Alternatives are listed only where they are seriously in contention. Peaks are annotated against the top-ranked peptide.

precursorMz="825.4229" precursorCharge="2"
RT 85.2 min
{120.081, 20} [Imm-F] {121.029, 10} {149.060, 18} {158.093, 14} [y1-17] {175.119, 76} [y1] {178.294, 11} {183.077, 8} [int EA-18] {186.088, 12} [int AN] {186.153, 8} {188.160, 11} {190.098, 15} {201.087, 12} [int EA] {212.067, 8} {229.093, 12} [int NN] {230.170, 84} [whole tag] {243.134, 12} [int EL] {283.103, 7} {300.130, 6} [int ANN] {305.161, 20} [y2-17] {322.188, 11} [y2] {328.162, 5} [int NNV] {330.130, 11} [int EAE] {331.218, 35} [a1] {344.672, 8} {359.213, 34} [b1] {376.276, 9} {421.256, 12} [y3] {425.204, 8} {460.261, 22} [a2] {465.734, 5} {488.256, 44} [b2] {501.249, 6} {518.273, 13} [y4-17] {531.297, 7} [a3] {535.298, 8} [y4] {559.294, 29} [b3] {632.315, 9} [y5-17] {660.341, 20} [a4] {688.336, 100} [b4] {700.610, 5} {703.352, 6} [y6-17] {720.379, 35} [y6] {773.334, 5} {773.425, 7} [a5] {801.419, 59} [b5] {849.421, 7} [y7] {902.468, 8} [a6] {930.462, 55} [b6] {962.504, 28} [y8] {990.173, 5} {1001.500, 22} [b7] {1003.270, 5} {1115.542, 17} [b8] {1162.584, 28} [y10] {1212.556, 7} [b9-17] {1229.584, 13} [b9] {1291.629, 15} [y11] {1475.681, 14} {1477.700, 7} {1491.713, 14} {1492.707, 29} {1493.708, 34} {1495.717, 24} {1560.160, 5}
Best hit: (tmt)-EEAELEANNVFR, 99%
Modified residues: a TMT 6/10/11-plex tag on the N-terminus; Molecular formula: C68[13C]4H113N18[15N]O25; Theoretical neutral mass: 1648.8260 Da; Explained intensity: 78%; Bond coverage: 11 of 11; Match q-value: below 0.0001; Protein's organism: Mus musculus

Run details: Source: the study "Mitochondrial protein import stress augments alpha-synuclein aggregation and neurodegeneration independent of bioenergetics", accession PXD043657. The sample analysed here came from Mus musculus. Recorded for this sample: material: spinal cord, Triton X-100 insoluble fraction; extract: 0.5% Triton X-100 insoluble fraction. The protease here was trypsin. Measurements were performed with Orbitrap Fusion Lumos as the instrument.